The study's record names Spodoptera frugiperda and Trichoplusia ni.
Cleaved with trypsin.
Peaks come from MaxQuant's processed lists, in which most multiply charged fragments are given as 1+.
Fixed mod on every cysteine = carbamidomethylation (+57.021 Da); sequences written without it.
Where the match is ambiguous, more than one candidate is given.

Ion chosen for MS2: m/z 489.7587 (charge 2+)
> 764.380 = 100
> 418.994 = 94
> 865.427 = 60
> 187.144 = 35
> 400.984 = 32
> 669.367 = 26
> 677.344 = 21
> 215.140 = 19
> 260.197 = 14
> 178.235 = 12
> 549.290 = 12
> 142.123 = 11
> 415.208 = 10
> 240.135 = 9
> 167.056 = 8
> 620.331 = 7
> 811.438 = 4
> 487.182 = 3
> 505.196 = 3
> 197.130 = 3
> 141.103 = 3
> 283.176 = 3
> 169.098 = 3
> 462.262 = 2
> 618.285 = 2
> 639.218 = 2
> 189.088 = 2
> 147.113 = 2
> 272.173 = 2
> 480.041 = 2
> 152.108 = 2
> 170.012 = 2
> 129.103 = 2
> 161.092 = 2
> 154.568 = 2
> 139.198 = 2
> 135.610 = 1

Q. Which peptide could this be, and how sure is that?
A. ITSGASSDLK
Confidence in the match: very strong
Alternatives: -

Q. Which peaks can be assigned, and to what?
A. [(129.103, "y1-H2O"), (147.113, "y1"), (161.092, "internal TS-CO"), (187.144, "a2"), (189.088, "internal TS"), (197.130, "b2-H2O"), (215.140, "b2"), (260.197, "y2"), (462.262, "y4"), (549.290, "y5"), (620.331, "y6"), (677.344, "y7"), (764.380, "y8"), (865.427, "y9")]

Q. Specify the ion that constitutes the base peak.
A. m/z 764.380: y8, the last 8 residues (SGASSDLK), charge 1+.

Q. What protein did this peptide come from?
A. ATP-dependent zinc metalloprotease YME1L (LOC118279743, A0A9R0E2W7, Spodoptera frugiperda), residues 627 to 636; the same sequence is also encoded elsewhere (other genes: 1).